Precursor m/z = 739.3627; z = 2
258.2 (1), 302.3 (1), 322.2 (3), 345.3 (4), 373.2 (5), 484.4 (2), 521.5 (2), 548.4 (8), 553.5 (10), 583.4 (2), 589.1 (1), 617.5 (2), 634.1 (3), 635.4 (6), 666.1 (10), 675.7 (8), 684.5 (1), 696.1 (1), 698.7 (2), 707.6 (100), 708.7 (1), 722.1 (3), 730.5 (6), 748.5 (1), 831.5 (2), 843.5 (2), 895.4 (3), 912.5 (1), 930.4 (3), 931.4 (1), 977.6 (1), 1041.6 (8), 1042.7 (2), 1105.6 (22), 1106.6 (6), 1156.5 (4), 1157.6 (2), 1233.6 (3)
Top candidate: FPGAPIM[Oxidation]LSPEM[Oxidation]R
Probability: 99%
Mods: oxidation on M7 and oxidation on M12
Precursor error: +0.2 ppm
Matched intensity: 39%
Bonds covered: 7 of 12
Order not shown by the fragments: G3-A4, P5-I6, M7-L8, P10-E11, M12-R13
Explained peaks: y(2) at 322.2, a(4) at 345.3, b(4) at 373.2, y(4) at 548.4, y(9)++ at 553.5, b(6) at 583.4, y(5) at 635.4, y(12)++ at 666.1, b(8) at 843.5, y(7) at 895.4, b(9) at 930.4, b(9) iso1 at 931.4, y(9) at 1105.6, y(9) iso1 at 1106.6, b(11) at 1156.5, b(11) iso1 at 1157.6, y(11) at 1233.6

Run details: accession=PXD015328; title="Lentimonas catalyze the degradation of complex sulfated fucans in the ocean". The study examines how the marine verrucomicrobium Lentimonas sp. CC4 degrades complex sulfated fucans from brown algae using a large plasmid carrying many glycoside hydrolases and sulfatases. Proteomes were compared across cultures grown in minimal medium on different carbon sources (iota-carrageenan, galactose, fucose, and sulfated fucans from two algae), in triplicate. The sample: organism: Lentimonas sp; material: cells; extract: soluble proteins, in-gel tryptic digest. Cleavage enzyme: trypsin. The mass spectrometer used was LTQ Orbitrap, with CID as the fragmentation method. Expect fragment mass errors of up to 0.5 m/z.